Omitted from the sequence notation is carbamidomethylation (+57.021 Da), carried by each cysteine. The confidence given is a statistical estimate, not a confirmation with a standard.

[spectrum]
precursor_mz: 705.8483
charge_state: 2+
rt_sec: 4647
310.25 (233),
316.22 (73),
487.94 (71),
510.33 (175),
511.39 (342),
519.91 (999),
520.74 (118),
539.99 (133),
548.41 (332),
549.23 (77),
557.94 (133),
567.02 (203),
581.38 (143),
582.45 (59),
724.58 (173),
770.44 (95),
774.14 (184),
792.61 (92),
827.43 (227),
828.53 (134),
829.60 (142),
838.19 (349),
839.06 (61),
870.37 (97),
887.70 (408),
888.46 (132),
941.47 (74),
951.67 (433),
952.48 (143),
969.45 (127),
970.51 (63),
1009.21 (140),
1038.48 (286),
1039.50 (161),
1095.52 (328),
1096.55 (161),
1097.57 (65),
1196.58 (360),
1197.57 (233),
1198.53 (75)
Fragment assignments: 310.25: y2+, 510.33: y4+, 770.44: y6+, 827.43: y7+, 941.47: y8+, 1038.48: y9+, 519.91: y9++, 1095.52: y10+, 548.41: y10++, 1196.58: y11+, 316.22: b3+, 828.53: y7+ iso1, 1039.50: y9+ iso1, 1096.55: y10+ iso1, 1197.57: y11+ iso1
Sequence: TITGPNGLM[+15.9949]AEYK
Confidence: secure
Competing matches: none
Modified residues: oxidation on M9
Chemical formula: C61H99N15O21S
Calculated mass: 1409.6861 Da
Intensity explained: 49%
Bonds covered: 8 of 12
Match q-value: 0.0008
Residues whose order the peaks leave open: T1-I2, L8-M9, A10-E11, Y12-K13

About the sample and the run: Sample details: organism: Bdellovibrio bacteriovorus; material: cells; extract: sucrose gradient top fraction (soluble cytosolic proteins); method: LTQ Orbitrap Velos, CID, 120 min stepped gradient. The peptides come from proteins digested with trypsin. Spectra were acquired by CID fragmentation. MS2 resolution: low (0.5 m/z tolerance).